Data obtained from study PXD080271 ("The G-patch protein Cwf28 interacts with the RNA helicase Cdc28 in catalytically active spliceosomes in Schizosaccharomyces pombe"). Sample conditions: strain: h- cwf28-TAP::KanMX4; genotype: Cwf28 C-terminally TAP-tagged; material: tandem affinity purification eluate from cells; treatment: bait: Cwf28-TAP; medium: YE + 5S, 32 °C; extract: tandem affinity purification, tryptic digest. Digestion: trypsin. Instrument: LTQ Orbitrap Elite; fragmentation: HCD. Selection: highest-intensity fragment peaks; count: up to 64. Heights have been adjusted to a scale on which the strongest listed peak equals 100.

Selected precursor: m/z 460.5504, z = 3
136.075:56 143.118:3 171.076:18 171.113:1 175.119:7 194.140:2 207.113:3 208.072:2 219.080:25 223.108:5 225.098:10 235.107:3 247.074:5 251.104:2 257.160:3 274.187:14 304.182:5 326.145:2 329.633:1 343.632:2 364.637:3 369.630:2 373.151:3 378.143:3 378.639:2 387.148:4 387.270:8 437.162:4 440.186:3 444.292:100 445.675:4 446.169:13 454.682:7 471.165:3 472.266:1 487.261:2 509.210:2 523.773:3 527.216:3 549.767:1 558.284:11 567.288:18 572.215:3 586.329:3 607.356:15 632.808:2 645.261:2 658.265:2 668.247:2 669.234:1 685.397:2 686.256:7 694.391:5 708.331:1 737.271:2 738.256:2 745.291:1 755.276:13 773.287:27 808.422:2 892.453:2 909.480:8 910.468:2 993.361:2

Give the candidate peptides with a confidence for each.
DMSHTNSYGLVR - high

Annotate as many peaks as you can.
136.08  Imm-Y
143.12  internal-GL-CO
171.11  internal-GL
175.12  y1
194.14  y3²⁺
219.08  a2
223.11  internal-SY-CO
225.10  internal-SH
247.07  b2
251.10  internal-SY
257.16  y2-NH3
274.19  y2
304.18  y5²⁺
326.15  internal-SHT
343.63  b6²⁺
378.14  b7-H2O²⁺
387.15  b7²⁺
387.27  y3
440.19  internal-SHTN
444.29  y4
471.17  b4
523.77  y9²⁺
558.28  y10-H2O²⁺
567.29  y10²⁺
572.22  b5
607.36  y5
632.81  y11²⁺
658.27  a6
668.25  b6-H2O
669.23  b6-NH3
686.26  b6
694.39  y6
745.29  a7
755.28  b7-H2O
773.29  b7
892.45  y8-NH3
909.48  y8

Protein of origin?
Pre-mRNA-splicing factor spp42 (spp42, O14187), residues 1044 to 1055.

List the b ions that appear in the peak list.
b2, b4, b5, b6 and b7.